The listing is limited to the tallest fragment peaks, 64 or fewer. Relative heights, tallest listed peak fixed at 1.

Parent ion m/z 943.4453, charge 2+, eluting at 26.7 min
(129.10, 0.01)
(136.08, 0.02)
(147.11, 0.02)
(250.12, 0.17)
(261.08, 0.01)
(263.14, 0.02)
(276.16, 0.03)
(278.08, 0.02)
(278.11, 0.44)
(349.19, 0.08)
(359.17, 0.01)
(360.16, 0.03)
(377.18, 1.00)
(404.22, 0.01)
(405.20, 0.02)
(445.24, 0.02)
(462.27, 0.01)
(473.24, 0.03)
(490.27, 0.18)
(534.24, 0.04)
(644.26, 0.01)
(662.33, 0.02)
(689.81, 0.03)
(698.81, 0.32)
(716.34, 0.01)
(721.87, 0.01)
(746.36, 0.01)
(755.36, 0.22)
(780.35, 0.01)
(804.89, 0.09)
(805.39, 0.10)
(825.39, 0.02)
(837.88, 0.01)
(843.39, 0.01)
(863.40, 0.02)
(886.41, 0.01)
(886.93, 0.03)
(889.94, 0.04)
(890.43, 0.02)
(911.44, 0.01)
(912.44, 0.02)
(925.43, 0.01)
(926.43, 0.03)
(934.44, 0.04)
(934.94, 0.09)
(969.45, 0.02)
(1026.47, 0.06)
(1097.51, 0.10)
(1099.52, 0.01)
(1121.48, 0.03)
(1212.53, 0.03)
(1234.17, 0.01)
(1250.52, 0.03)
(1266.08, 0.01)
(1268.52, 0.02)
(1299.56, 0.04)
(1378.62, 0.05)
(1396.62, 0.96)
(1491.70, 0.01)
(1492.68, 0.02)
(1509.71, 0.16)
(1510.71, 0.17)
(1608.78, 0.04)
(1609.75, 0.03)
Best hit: NYVLPSDAGGSYKEEEK
How sure: 99%
Not ruled out: none in contention
Elemental formula: C82H124N20O31
Calculated monoisotopic mass: 1884.8741 Da
Precursor error: +1.0 ppm
Share of listed intensity explained: 92%
Cleavages seen: 16 of 16
Order not fixed by the main ion series: none
Explained peaks:
  377.18 b3
  1396.62 y13
  278.11 b2
  698.81 y13++
  755.36 y14++
  490.27 b4
  1510.71 y14 isotope
  250.12 a2
  1509.71 y14
  805.39 y15++ isotope
  1097.51 y10
  804.89 y15++
  934.94 precursor-NH3++
  349.19 a3
  1026.47 y9
  1378.62 y13-H2O
  1299.56 y12
  934.44 precursor-H2O++
  1608.78 y15
  534.24 y4
  276.16 y2
  473.24 b4-NH3
  360.16 b3-NH3
  1212.53 y11
  689.81 y13-H2O++
  969.45 y8
  662.33 y5
  136.08 immonium Y
  825.39 y6
  147.11 y1
  1492.68 y14-NH3
  912.44 y7
  263.14 int YV
  405.20 y3
  462.27 a4
  129.10 y1-H2O
  1491.70 y14-H2O
  261.08 b2-NH3
  843.39 b8-NH3
  886.41 y16++
  359.17 b3-H2O

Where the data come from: Experimental condition: run type: standard. Ions fragmented via HCD. Source: synthetic peptides.